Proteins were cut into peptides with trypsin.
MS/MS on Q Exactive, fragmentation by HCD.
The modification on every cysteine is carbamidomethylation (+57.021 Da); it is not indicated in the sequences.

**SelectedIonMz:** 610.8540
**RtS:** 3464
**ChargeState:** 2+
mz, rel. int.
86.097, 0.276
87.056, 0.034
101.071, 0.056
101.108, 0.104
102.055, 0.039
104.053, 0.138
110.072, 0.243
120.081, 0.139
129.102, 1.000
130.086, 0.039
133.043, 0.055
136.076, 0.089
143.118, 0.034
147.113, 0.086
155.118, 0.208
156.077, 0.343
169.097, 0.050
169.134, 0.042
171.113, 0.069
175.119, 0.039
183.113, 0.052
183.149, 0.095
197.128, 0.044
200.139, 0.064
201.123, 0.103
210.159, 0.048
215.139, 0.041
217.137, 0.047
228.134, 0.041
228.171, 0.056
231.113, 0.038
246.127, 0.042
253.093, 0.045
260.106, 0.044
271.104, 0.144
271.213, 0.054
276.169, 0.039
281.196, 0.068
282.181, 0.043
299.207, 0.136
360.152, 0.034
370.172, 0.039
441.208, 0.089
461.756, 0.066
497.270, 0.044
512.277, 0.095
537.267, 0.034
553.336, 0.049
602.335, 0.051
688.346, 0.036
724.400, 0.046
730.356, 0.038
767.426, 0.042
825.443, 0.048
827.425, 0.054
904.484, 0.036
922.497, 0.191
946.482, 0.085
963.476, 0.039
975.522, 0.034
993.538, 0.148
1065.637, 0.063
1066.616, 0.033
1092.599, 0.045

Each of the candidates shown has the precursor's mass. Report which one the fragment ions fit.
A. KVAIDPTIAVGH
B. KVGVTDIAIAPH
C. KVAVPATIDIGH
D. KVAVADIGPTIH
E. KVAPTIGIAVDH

Best fit: E
Matched b and y ions: 9 for A, 6 for B, 10 for C, 9 for D and 14 for E.

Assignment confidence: almost certain
Peaks accounted for: immonium L/I (86.097); a_1 (101.108); immonium H (110.072); int. VA-CO (143.118); y_1 (156.077); int. AP (169.097); int. VA (171.113); int. TI-H2O (197.128); b_2-H2O (210.159); int. TI (215.139); b_2 (228.171); y_2-H2O (253.093); y_2 (271.104); a_3 (271.213); b_3-H2O (281.196); b_3-NH3 (282.181); b_3 (299.207); y_3 (370.172); y_4 (441.208); y_9++ (461.756); y_10++ (497.270); int. PTIGIA (553.336); precursor-NH3++ (602.335); y_7 (724.400); y_8 (825.443); y_9-H2O (904.484); y_9 (922.497); y_10-H2O (975.522); y_10 (993.538); b_11 (1065.637); y_11 (1092.599)